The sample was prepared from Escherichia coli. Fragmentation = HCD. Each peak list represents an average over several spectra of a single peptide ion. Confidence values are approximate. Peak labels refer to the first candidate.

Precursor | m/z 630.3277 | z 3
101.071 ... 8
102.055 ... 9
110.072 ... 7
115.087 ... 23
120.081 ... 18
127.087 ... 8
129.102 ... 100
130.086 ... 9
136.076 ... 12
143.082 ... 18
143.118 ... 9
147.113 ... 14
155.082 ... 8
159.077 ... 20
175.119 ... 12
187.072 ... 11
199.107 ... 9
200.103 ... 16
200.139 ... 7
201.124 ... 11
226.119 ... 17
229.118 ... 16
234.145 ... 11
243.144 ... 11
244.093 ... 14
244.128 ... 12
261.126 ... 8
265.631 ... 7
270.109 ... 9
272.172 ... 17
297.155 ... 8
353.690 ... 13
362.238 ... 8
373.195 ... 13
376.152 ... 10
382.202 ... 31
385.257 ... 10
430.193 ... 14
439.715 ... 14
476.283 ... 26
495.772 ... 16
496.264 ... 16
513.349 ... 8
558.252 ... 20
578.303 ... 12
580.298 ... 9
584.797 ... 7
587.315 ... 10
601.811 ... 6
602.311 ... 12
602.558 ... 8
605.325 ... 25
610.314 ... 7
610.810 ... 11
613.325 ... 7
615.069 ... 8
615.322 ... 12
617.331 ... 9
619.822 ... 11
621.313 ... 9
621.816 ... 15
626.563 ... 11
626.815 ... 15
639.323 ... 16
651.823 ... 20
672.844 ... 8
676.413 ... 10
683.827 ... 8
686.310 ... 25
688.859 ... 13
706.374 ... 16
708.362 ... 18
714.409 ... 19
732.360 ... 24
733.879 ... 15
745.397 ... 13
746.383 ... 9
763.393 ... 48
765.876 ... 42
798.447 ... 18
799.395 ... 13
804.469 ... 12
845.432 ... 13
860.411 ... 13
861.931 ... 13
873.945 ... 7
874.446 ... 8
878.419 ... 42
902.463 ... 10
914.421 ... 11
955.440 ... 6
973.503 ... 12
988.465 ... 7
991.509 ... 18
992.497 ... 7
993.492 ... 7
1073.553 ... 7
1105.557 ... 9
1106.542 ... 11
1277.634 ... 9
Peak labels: 147.113 = y1 +K, 610.810 = y10^2, 1277.634 = y11 +G, 639.323 = y11^2, 688.859 = y12^2 +V, 745.397 = y13^2 +L, 845.432 = y15^2 +AE, 873.945 = y16^2 +G, 143.082 = b2 +AA, 200.103 = b3 +G, 129.102 = y1-H2O, 130.086 = y1-NH3, 601.811 = y10-H2O^2, 602.311 = y10-NH3^2, 115.087 = a2, 101.071 = imm Q, 102.055 = imm E, 874.446 = y16^2 M+1
Peptide matches:
  AAGAELVGM(ox)EDLAEQIKK | 90%
Calculated monoisotopic mass: 1887.9612 Da | Explained intensity: 22% | Bonds covered: 7 of 17 | Order not fixed by the main ion series: A4-E5, M9-K17